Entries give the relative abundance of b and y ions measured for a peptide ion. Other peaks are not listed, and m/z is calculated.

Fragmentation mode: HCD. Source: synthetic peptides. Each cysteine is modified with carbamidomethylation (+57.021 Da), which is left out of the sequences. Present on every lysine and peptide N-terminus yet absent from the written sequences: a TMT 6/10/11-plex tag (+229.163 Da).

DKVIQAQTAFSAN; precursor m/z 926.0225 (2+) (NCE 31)
moz = 133.061, intensity = 13, ann = y_1
moz = 204.098, intensity = 10, ann = y_2
moz = 291.130, intensity = 8, ann = y_3
moz = 345.197, intensity = 12, ann = b_1
moz = 438.198, intensity = 9, ann = y_4
moz = 509.235, intensity = 2, ann = y_5
moz = 557.355, intensity = 17, ann = b_6^2
moz = 610.283, intensity = 2, ann = y_6
moz = 621.385, intensity = 54, ann = b_7^2
moz = 671.908, intensity = 72, ann = b_8^2
moz = 702.455, intensity = 4, ann = b_2
moz = 707.427, intensity = 100, ann = b_9^2
moz = 738.342, intensity = 1, ann = y_7
moz = 780.961, intensity = 44, ann = b_10^2
moz = 801.523, intensity = 11, ann = b_3
moz = 824.477, intensity = 24, ann = b_11^2
moz = 859.996, intensity = 6, ann = b_12^2
moz = 914.608, intensity = 11, ann = b_4
moz = 1042.666, intensity = 10, ann = b_5
moz = 1113.703, intensity = 6, ann = b_6
moz = 1241.762, intensity = 6, ann = b_7
moz = 1342.809, intensity = 3, ann = b_8
moz = 1413.847, intensity = 2, ann = b_9

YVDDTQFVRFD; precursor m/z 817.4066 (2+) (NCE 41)
moz = 393.234, intensity = 51, ann = b_1
moz = 437.214, intensity = 18, ann = y_3
moz = 492.302, intensity = 26, ann = b_2
moz = 536.283, intensity = 11, ann = y_4
moz = 607.329, intensity = 42, ann = b_3
moz = 722.356, intensity = 97, ann = b_4
moz = 823.404, intensity = 42, ann = b_5
moz = 912.457, intensity = 100, ann = y_7
moz = 951.462, intensity = 61, ann = b_6
moz = 1027.484, intensity = 45, ann = y_8
moz = 1098.531, intensity = 14, ann = b_7
moz = 1142.511, intensity = 21, ann = y_9
moz = 1197.599, intensity = 14, ann = b_8
moz = 1241.580, intensity = 28, ann = y_10

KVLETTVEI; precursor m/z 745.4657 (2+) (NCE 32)
moz = 132.102, intensity = 1, ann = y_1
moz = 261.145, intensity = 3, ann = y_2
moz = 360.213, intensity = 2, ann = y_3
moz = 464.815, intensity = 19, ann = b_4^2
moz = 515.339, intensity = 24, ann = b_5^2
moz = 565.863, intensity = 92, ann = b_6^2
moz = 587.428, intensity = 4, ann = b_1
moz = 615.397, intensity = 68, ann = b_7^2
moz = 679.918, intensity = 100, ann = b_8^2
moz = 686.497, intensity = 3, ann = b_2
moz = 799.581, intensity = 3, ann = b_3
moz = 928.623, intensity = 5, ann = b_4
moz = 1029.671, intensity = 4, ann = b_5
moz = 1130.719, intensity = 7, ann = b_6
moz = 1229.787, intensity = 5, ann = b_7
moz = 1358.830, intensity = 1, ann = b_8

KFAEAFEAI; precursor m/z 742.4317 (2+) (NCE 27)
moz = 132.102, intensity = 2, ann = y_1
moz = 203.139, intensity = 3, ann = y_2
moz = 332.182, intensity = 1, ann = y_3
moz = 467.792, intensity = 10, ann = b_4^2
moz = 503.310, intensity = 13, ann = b_5^2
moz = 576.845, intensity = 24, ann = b_6^2
moz = 587.428, intensity = 2, ann = b_1
moz = 641.366, intensity = 100, ann = b_7^2
moz = 676.884, intensity = 98, ann = b_8^2
moz = 805.534, intensity = 2, ann = b_3
moz = 934.576, intensity = 3, ann = b_4
moz = 1005.613, intensity = 3, ann = b_5
moz = 1152.682, intensity = 4, ann = b_6
moz = 1281.724, intensity = 2, ann = b_7

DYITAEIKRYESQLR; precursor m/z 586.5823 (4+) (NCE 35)
moz = 175.119, intensity = 78, ann = y_1
moz = 345.197, intensity = 33, ann = b_1
moz = 474.619, intensity = 100, ann = y_9^3
moz = 503.294, intensity = 33, ann = y_4
moz = 508.260, intensity = 67, ann = b_2
moz = 516.977, intensity = 22, ann = b_9^3
moz = 574.995, intensity = 11, ann = y_12^3
moz = 614.345, intensity = 33, ann = b_11^3
moz = 621.345, intensity = 44, ann = b_3
moz = 632.336, intensity = 22, ann = y_5
moz = 643.356, intensity = 22, ann = b_12^3
moz = 667.044, intensity = 56, ann = y_14^3
moz = 686.042, intensity = 67, ann = b_13^3
moz = 722.392, intensity = 22, ann = b_4
moz = 723.737, intensity = 67, ann = b_14^3
moz = 793.429, intensity = 11, ann = b_5
moz = 795.400, intensity = 22, ann = y_6
moz = 861.989, intensity = 22, ann = y_12^2
moz = 922.472, intensity = 22, ann = b_6

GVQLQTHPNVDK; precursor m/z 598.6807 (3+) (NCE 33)
moz = 352.711, intensity = 1, ann = y_4^2
moz = 376.276, intensity = 28, ann = y_1
moz = 386.260, intensity = 5, ann = b_2
moz = 401.237, intensity = 43, ann = y_5^2
moz = 469.766, intensity = 9, ann = y_6^2
moz = 491.303, intensity = 24, ann = y_2
moz = 497.288, intensity = 22, ann = b_7^2
moz = 514.319, intensity = 15, ann = b_3
moz = 520.290, intensity = 2, ann = y_7^2
moz = 590.371, intensity = 17, ann = y_3
moz = 602.835, intensity = 7, ann = b_9^2
moz = 627.403, intensity = 13, ann = b_4
moz = 652.370, intensity = 4, ann = b_10^2
moz = 704.414, intensity = 18, ann = y_4
moz = 709.883, intensity = 5, ann = b_11^2
moz = 755.461, intensity = 25, ann = b_5
moz = 801.467, intensity = 100, ann = y_5
moz = 856.509, intensity = 42, ann = b_6
moz = 938.526, intensity = 2, ann = y_6
moz = 993.568, intensity = 13, ann = b_7

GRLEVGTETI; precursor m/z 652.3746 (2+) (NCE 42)
moz = 132.102, intensity = 58, ann = y_1
moz = 233.150, intensity = 69, ann = y_2
moz = 287.192, intensity = 4, ann = b_1
moz = 421.258, intensity = 25, ann = b_6^2
moz = 443.293, intensity = 21, ann = b_2
moz = 471.782, intensity = 38, ann = b_7^2
moz = 536.303, intensity = 100, ann = b_8^2
moz = 556.377, intensity = 5, ann = b_3
moz = 586.827, intensity = 19, ann = b_9^2
moz = 685.419, intensity = 27, ann = b_4
moz = 784.488, intensity = 11, ann = b_5
moz = 841.509, intensity = 18, ann = b_6
moz = 942.557, intensity = 11, ann = b_7
moz = 1071.600, intensity = 18, ann = b_8

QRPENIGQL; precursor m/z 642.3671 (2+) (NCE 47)
moz = 132.102, intensity = 38, ann = y_1
moz = 260.160, intensity = 4, ann = y_2
moz = 317.182, intensity = 4, ann = y_3
moz = 358.229, intensity = 95, ann = b_1
moz = 370.716, intensity = 100, ann = b_4^2
moz = 427.738, intensity = 89, ann = b_5^2
moz = 484.280, intensity = 9, ann = b_6^2
moz = 512.790, intensity = 18, ann = b_7^2
moz = 514.330, intensity = 27, ann = b_2
moz = 576.820, intensity = 4, ann = b_8^2
moz = 740.425, intensity = 21, ann = b_4
moz = 770.404, intensity = 4, ann = y_7
moz = 854.468, intensity = 30, ann = b_5
moz = 926.505, intensity = 2, ann = y_8
moz = 1024.574, intensity = 7, ann = b_7

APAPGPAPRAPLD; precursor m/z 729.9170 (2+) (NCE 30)
moz = 301.207, intensity = 100, ann = b_1
moz = 344.182, intensity = 9, ann = y_3
moz = 398.260, intensity = 4, ann = b_2
moz = 415.219, intensity = 3, ann = y_4
moz = 418.735, intensity = 3, ann = y_8^2
moz = 469.297, intensity = 30, ann = b_3
moz = 495.772, intensity = 22, ann = y_10^2
moz = 522.811, intensity = 18, ann = b_9^2
moz = 531.291, intensity = 2, ann = y_11^2
moz = 558.330, intensity = 13, ann = b_10^2
moz = 579.817, intensity = 8, ann = y_12^2
moz = 606.856, intensity = 1, ann = b_11^2
moz = 623.371, intensity = 5, ann = b_5
moz = 663.398, intensity = 26, ann = b_12^2
moz = 668.373, intensity = 7, ann = y_6
moz = 720.424, intensity = 2, ann = b_6
moz = 791.461, intensity = 13, ann = b_7
moz = 836.462, intensity = 4, ann = y_8
moz = 893.484, intensity = 3, ann = y_9
moz = 990.537, intensity = 19, ann = y_10
moz = 1044.615, intensity = 2, ann = b_9
moz = 1061.574, intensity = 2, ann = y_11
moz = 1158.627, intensity = 48, ann = y_12

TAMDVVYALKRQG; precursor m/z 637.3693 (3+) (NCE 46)
moz = 331.218, intensity = 19, ann = b_1
moz = 360.199, intensity = 6, ann = y_3
moz = 402.255, intensity = 24, ann = b_2
moz = 533.295, intensity = 13, ann = b_3
moz = 631.893, intensity = 11, ann = y_9^2
moz = 648.322, intensity = 100, ann = b_4
moz = 689.406, intensity = 5, ann = y_10^2
moz = 717.457, intensity = 4, ann = y_4
moz = 747.391, intensity = 33, ann = b_5
moz = 830.541, intensity = 4, ann = y_5
moz = 846.459, intensity = 19, ann = b_6
moz = 901.578, intensity = 6, ann = y_6
moz = 1009.523, intensity = 4, ann = b_7
moz = 1064.641, intensity = 14, ann = y_7
moz = 1163.710, intensity = 8, ann = y_8

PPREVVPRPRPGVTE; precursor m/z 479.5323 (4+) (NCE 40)
moz = 148.060, intensity = 100, ann = y_1
moz = 249.108, intensity = 60, ann = y_2
moz = 290.692, intensity = 33, ann = b_3^2
moz = 327.223, intensity = 16, ann = b_1
moz = 355.213, intensity = 22, ann = b_4^2
moz = 387.575, intensity = 40, ann = b_8^3
moz = 404.748, intensity = 26, ann = b_5^2
moz = 454.282, intensity = 59, ann = b_6^2
moz = 502.251, intensity = 9, ann = y_5
moz = 504.310, intensity = 9, ann = b_11^3
moz = 504.783, intensity = 19, ann = y_9^2
moz = 523.318, intensity = 31, ann = b_12^3
moz = 554.317, intensity = 22, ann = y_10^2
moz = 556.340, intensity = 12, ann = b_13^3
moz = 603.851, intensity = 50, ann = y_11^2
moz = 668.373, intensity = 47, ann = y_12^2
moz = 755.405, intensity = 53, ann = y_7

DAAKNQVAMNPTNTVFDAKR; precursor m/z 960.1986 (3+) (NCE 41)
moz = 175.119, intensity = 27, ann = y_1
moz = 302.211, intensity = 27, ann = y_3^2
moz = 345.197, intensity = 33, ann = b_1
moz = 359.724, intensity = 1, ann = y_4^2
moz = 416.234, intensity = 17, ann = b_2
moz = 422.768, intensity = 4, ann = b_4^2
moz = 433.258, intensity = 3, ann = y_5^2
moz = 479.790, intensity = 25, ann = b_5^2
moz = 482.793, intensity = 2, ann = y_6^2
moz = 487.271, intensity = 14, ann = b_3
moz = 532.377, intensity = 5, ann = y_2
moz = 533.316, intensity = 1, ann = y_7^2
moz = 543.819, intensity = 100, ann = b_6^2
moz = 590.338, intensity = 2, ann = y_8^2
moz = 593.353, intensity = 63, ann = b_7^2
moz = 603.414, intensity = 66, ann = y_3
moz = 628.872, intensity = 67, ann = b_8^2
moz = 640.862, intensity = 1, ann = y_9^2
moz = 689.388, intensity = 15, ann = y_10^2
moz = 694.392, intensity = 14, ann = b_9^2
moz = 718.441, intensity = 8, ann = y_4
moz = 746.409, intensity = 4, ann = y_11^2
moz = 751.414, intensity = 29, ann = b_10^2
moz = 844.529, intensity = 6, ann = b_4
moz = 865.509, intensity = 9, ann = y_5
moz = 907.485, intensity = 1, ann = b_13^2
moz = 958.572, intensity = 8, ann = b_5
moz = 964.578, intensity = 7, ann = y_6
moz = 1065.625, intensity = 5, ann = y_7
moz = 1086.631, intensity = 10, ann = b_6
moz = 1179.668, intensity = 7, ann = y_8
moz = 1185.699, intensity = 7, ann = b_7
moz = 1256.736, intensity = 5, ann = b_8
moz = 1280.716, intensity = 4, ann = y_9
moz = 1352.738, intensity = 2, ann = b_19^2
moz = 1377.769, intensity = 12, ann = y_10
moz = 1387.777, intensity = 2, ann = b_9
moz = 1491.812, intensity = 2, ann = y_11
moz = 1501.820, intensity = 2, ann = b_10
moz = 1622.852, intensity = 2, ann = y_12
moz = 1693.889, intensity = 1, ann = y_13